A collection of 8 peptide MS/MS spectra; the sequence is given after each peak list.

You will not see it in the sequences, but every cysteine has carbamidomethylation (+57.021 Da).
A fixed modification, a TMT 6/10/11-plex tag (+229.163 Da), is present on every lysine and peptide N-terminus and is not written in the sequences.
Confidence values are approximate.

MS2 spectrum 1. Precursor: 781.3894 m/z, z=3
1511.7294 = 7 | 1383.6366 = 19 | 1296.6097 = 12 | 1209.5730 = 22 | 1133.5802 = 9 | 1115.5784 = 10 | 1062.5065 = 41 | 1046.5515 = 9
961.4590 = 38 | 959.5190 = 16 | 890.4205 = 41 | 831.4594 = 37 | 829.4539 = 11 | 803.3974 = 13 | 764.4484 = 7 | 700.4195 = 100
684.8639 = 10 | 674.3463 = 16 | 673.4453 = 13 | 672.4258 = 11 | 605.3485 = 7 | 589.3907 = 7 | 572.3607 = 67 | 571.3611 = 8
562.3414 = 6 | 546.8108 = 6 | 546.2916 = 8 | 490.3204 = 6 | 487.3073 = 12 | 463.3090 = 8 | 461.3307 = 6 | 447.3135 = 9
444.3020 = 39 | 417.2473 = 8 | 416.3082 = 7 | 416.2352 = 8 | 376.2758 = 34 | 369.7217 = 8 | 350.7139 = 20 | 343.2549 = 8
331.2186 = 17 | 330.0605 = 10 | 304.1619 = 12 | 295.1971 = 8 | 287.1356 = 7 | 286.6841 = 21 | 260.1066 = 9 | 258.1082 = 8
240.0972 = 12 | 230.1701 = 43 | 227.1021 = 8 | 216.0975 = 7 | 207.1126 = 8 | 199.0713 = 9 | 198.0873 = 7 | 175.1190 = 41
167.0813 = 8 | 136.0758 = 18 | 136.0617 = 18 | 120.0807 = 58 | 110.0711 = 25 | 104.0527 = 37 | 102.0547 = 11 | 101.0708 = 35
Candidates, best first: {"TIQQMQSSFTASEQELER": "99%"}
Formula: C95[13C]4H161N26[15N]O36S | Measured neutral mass: 2341.146 Da
Assignments:
101.0708	immonium Q
102.0547	immonium E
104.0527	immonium M
120.0807	immonium F
175.1190	y1
198.0873	internal QS-H2O
216.0975	internal QS
230.1701	whole tag
240.0972	internal EQ-H2O
258.1082	internal EQ
260.1066	internal QM
287.1356	y2-NH3
304.1619	y2
331.2186	b1
416.3082	a2
417.2473	y3
444.3020	b2
546.2916	y4
572.3607	b3
672.4258	a4
674.3463	y5
700.4195	b4
803.3974	y6
831.4594	b5
890.4205	y7
959.5190	b6
961.4590	y8
1046.5515	b7
1062.5065	y9
1115.5784	b8-H2O
1133.5802	b8
1209.5730	y10
1296.6097	y11
1383.6366	y12

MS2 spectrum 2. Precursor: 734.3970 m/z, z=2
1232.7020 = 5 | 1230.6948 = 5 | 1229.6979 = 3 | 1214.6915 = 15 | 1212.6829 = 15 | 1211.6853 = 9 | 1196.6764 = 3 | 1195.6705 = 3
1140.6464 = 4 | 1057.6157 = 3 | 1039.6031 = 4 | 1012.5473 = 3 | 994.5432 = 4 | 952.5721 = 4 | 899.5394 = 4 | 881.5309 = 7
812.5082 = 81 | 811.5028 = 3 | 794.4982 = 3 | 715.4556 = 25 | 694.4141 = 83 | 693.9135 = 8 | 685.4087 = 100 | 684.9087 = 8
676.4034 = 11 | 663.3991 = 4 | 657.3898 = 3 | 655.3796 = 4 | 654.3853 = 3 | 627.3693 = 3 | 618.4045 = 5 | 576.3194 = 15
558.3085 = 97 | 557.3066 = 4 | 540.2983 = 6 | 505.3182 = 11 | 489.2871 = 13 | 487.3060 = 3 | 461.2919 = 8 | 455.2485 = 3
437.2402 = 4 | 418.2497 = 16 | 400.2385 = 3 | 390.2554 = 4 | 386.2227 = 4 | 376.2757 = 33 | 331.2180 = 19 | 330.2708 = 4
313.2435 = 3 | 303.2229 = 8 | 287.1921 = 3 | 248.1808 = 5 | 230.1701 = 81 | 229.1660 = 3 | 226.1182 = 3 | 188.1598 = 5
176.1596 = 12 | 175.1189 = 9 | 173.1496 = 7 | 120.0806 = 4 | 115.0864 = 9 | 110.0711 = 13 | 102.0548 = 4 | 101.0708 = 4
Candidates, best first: {"TSAS[+79.9663]PPLEK": "99%"}
Formula: C56[13C]8H109N12[15N]2O22P | Measured neutral mass: 1466.779 Da
Assignments:
102.0548	immonium E
230.1701	whole tag
303.2229	a1
331.2180	b1
376.2757	y1
390.2554	a2
400.2385	b2-H2O
418.2497	b2
437.2402	internal PPLE
461.2919	a3
487.3060	y2-H2O
489.2871	b3
505.3182	y2
558.3085	b4-H3PO4
618.4045	y3
685.4087	prec-H3PO4^2
715.4556	y4
794.4982	y5-H2O
812.5082	y5
881.5309	y6-H3PO4
952.5721	y7-H3PO4
994.5432	b8-H3PO4
1039.6031	y8-H3PO4

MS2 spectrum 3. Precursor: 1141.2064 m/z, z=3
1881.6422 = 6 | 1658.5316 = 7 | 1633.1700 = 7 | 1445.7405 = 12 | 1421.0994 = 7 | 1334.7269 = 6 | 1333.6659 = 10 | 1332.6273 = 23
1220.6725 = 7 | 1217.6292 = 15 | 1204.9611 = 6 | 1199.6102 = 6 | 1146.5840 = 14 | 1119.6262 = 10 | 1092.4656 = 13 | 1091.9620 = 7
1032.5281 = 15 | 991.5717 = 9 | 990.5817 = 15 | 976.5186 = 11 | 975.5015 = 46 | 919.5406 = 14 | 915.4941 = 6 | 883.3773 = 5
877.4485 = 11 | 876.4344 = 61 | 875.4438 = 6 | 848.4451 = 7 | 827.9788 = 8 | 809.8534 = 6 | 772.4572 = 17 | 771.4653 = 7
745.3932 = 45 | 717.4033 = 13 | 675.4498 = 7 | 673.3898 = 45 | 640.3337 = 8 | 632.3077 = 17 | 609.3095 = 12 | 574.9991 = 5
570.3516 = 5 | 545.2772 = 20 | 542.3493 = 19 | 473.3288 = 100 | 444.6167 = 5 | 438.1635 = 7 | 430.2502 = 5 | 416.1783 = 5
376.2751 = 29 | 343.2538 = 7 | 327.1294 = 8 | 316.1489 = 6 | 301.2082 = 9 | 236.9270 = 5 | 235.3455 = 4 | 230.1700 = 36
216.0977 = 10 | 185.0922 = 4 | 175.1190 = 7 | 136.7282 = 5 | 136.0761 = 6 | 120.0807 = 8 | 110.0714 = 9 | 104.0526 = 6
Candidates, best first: {"AEDSLMVGNADLNDSVENTEAFVMS[+79.9663]PK": "99%"}
Formula: C136[13C]8H232N33[15N]2O54PS2 | Measured neutral mass: 3420.597 Da
Assignments:
104.0526	immonium M
120.0807	immonium F
216.0977	internal NT
230.1700	whole tag
301.2082	b1
316.1489	internal DSL
376.2751	y1
416.1783	internal NDSV
430.2502	b2
473.3288	y2
542.3493	y3-H3PO4
545.2772	b3
632.3077	b4
640.3337	y3
673.3898	y4-H3PO4
717.4033	a5
745.3932	b5
772.4572	y5-H3PO4
848.4451	a6
876.4344	b6
919.5406	y6-H3PO4
975.5015	b7
1032.5281	b8
1146.5840	b9
1199.6102	b10-H2O
1220.6725	y9-H3PO4
1332.6273	b11

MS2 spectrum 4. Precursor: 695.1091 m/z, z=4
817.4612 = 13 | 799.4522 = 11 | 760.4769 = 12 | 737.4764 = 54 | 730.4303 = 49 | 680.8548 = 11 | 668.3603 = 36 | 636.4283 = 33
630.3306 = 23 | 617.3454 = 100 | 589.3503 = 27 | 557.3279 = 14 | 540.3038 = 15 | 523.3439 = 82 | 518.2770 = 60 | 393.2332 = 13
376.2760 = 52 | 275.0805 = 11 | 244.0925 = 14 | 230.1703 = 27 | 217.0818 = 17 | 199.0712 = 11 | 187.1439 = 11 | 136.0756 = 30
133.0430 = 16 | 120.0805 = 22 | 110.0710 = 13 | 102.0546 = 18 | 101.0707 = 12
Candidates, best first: {"SSNVLSEDQDSYLCNVTLFK": "90%"}
Formula: C115[13C]8H195N27[15N]2O41S | Measured neutral mass: 2776.407 Da
Assignments:
101.0707	immonium Q
102.0546	immonium E
120.0805	immonium F
133.0430	immonium C(cam)
136.0756	immonium Y
199.0712	internal SE-H2O
217.0818	internal SE
230.1703	whole tag
244.0925	internal DQ
275.0805	internal CN
376.2760	y1
518.2770	b3
523.3439	y2
589.3503	a4
617.3454	b4
636.4283	y3
730.4303	b5
737.4764	y4
799.4522	b6-H2O
817.4612	b6

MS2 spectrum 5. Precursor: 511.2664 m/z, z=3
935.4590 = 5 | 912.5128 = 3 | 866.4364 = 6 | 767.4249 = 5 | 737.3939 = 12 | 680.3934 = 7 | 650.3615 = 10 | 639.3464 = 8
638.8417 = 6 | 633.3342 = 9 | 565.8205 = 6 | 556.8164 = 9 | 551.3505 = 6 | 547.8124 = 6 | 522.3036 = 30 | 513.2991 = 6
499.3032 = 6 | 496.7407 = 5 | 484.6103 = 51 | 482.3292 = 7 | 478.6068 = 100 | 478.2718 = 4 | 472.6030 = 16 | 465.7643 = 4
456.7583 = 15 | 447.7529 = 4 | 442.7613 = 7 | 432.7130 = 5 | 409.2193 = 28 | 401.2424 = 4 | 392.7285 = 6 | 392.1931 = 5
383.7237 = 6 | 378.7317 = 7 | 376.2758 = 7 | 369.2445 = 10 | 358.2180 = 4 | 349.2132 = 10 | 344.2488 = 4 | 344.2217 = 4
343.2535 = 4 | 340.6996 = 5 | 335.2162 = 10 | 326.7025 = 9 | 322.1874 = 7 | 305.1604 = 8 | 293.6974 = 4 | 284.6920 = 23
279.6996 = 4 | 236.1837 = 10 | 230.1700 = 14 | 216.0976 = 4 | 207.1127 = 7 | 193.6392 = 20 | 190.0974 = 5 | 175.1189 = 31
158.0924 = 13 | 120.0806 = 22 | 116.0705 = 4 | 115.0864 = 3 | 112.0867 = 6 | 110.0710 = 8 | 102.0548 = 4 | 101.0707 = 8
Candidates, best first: {"RLS[+79.9663]ESQLSFR": "99%"}
Formula: C60[13C]4H108N18[15N]O22P | Measured neutral mass: 1530.777 Da
Assignments:
101.0707	immonium Q
102.0548	immonium E
112.0867	immonium R-NH3
120.0806	immonium F
158.0924	y1-NH3
175.1189	y1
193.6392	b1^2
216.0976	internal SQ
230.1700	whole tag
284.6920	b3-H3PO4^2
305.1604	y2-NH3
322.1874	y2
349.2132	b4-H3PO4^2
392.1931	y3-NH3
392.7285	b5-H3PO4^2
409.2193	y3
432.7130	b5-H2O^2
456.7583	b6-H3PO4^2
478.6068	prec-H3PO4^3
482.3292	b2-NH3
496.7407	b6-H2O^2
513.2991	b7-H3PO4^2
522.3036	y4
556.8164	b8-H3PO4^2
633.3342	y5-NH3
650.3615	y5
737.3939	y6
866.4364	y7
912.5128	b6-H3PO4
935.4590	y8-H3PO4

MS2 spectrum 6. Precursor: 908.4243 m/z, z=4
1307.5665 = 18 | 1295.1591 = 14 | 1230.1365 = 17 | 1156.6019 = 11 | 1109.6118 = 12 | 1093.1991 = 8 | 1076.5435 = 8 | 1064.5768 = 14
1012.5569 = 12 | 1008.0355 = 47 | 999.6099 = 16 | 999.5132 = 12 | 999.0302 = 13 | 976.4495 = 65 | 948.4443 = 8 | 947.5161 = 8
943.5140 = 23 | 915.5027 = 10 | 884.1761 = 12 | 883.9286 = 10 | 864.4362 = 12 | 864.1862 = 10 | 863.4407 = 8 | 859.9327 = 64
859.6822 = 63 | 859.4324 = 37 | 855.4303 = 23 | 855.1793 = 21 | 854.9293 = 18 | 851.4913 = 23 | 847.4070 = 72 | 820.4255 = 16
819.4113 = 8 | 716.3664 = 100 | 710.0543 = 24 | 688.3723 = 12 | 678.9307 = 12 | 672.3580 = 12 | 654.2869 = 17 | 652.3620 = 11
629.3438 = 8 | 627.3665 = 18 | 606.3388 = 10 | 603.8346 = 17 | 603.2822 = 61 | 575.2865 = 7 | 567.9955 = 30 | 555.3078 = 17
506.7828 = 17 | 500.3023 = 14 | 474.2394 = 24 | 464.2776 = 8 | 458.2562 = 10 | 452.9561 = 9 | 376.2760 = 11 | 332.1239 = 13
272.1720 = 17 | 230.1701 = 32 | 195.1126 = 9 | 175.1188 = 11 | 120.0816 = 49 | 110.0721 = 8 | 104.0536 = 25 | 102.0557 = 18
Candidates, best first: {"EDELMEFS[+79.9663]DLES[+79.9663]DSEEKPCIKPR": "95%"}
Formula: C140[13C]12H245N32[15N]3O58P2S2 | Measured neutral mass: 3629.668 Da
Assignments:
102.0557	immonium E
104.0536	immonium M
120.0816	immonium F
175.1188	y1
230.1701	whole tag
272.1720	y2
452.9561	y7^3
474.2394	b2
500.3023	y6^2
567.9955	y10^3
575.2865	a3
603.2822	b3
606.3388	y11^3
678.9307	y7^2
688.3723	a4
716.3664	b4
819.4113	a5
847.4070	b5
851.4913	y10^2
883.9286	prec-H3PO4^4
884.1761	prec-H3PO4^4+i
943.5140	y12-H3PO4^2
976.4495	b6
1008.0355	y13-H3PO4^2
1064.5768	y14-H3PO4^2
1307.5665	b9-H3PO4

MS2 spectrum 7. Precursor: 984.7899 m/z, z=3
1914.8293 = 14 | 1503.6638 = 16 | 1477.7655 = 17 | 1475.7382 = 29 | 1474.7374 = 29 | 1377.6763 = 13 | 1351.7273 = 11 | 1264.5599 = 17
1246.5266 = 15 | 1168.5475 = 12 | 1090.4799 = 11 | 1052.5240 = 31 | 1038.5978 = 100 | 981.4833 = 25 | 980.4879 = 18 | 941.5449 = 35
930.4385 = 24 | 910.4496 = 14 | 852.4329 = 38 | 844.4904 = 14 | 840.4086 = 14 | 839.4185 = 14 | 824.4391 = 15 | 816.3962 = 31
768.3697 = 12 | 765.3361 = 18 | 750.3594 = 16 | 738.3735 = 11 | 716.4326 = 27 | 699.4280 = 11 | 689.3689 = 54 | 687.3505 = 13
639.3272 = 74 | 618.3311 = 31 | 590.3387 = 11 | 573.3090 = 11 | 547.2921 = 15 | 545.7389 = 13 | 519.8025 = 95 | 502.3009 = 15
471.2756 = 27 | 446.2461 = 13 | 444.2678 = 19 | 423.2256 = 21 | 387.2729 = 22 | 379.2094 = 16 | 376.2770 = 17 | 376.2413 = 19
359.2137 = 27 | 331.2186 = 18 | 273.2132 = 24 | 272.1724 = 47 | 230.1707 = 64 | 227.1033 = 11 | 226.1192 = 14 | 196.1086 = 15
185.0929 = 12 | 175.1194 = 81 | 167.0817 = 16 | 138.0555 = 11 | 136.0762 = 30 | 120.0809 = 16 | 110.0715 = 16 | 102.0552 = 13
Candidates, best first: {"VDENENCSSLGS[+79.9663]PSEPPQTLDLVR": "85%", "VDENENCSS[+79.9663]LGSPSEPPQTLDLVR": "5%", "VDENENCS[+79.9663]SLGSPSEPPQTLDLVR": "5%"}
Too few site-determining ions to place the modification firmly.
Formula: C116[13C]4H196N32[15N]O49PS | Measured neutral mass: 2951.348 Da
Assignments (top candidate):
102.0552	immonium E
175.1194	y1
230.1707	whole tag
387.2729	y3
444.2678	b2
471.2756	y8^2
502.3009	y4
519.8025	y9^2
573.3090	b3
687.3505	b4
716.4326	y6
816.3962	b5
844.4904	y7
930.4385	b6
941.5449	y8
1038.5978	y9
1090.4799	b7
1246.5266	b9-H2O
1351.7273	y12
1477.7655	y14-H3PO4
1503.6638	b12-H3PO4

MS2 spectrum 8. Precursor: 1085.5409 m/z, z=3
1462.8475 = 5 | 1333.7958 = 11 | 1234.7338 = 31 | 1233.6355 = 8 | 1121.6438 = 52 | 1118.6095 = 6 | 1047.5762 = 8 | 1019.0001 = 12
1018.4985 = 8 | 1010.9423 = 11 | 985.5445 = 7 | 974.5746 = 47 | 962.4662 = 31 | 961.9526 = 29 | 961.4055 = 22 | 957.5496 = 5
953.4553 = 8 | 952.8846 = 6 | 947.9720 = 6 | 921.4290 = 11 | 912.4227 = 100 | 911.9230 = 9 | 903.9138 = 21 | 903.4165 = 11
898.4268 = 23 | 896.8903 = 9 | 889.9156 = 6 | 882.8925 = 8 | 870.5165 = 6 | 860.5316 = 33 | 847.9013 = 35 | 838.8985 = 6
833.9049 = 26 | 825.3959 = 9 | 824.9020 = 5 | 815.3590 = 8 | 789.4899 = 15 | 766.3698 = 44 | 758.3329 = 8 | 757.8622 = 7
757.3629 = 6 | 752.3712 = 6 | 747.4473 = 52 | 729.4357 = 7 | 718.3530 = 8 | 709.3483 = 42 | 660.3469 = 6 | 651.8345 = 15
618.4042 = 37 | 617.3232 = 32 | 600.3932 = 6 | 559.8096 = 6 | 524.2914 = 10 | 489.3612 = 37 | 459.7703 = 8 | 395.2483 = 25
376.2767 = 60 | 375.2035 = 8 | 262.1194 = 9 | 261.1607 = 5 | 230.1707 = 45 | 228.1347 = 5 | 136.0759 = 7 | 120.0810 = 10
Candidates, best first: {"SKDEEADS[+79.9663]DNYEVLFNLEELK": "99%"}
Formula: C131[13C]12H224N28[15N]3O52P | Measured neutral mass: 3253.601 Da
Assignments:
120.0810	immonium F
136.0759	immonium Y
228.1347	internal NL
230.1707	whole tag
261.1607	internal LF
262.1194	internal FN
375.2035	internal LFN
376.2767	y1
395.2483	b3^2
459.7703	b4^2
489.3612	y2
524.2914	b5^2
559.8096	b6^2
600.3932	y3-H2O
617.3232	b7^2
618.4042	y3
651.8345	b8-H3PO4^2
709.3483	b9-H3PO4^2
729.4357	y4-H2O
747.4473	y4
758.3329	b9^2
766.3698	b10-H3PO4^2
789.4899	b3
815.3590	b10^2
847.9013	b11-H3PO4^2
860.5316	y5
896.8903	b11^2
912.4227	b12-H3PO4^2
957.5496	y6-NH3
961.4055	b12^2
961.9526	b13-H3PO4^2
974.5746	y6
1010.9423	b13^2
1018.4985	b14-H3PO4^2
1019.0001	b14-H3PO4^2+i
1047.5762	b5
1118.6095	b6
1121.6438	y7
1233.6355	b7
1234.7338	y8
1333.7958	y9
1462.8475	y10

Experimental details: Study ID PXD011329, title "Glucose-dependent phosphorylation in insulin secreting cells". In terms of species, the sample is from Rattus norvegicus. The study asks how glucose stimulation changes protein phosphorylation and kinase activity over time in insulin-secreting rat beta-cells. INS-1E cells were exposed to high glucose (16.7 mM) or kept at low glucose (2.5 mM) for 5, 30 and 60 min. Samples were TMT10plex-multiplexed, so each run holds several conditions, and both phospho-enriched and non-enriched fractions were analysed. Enzyme: trypsin. Spectrometer: LTQ Orbitrap Elite.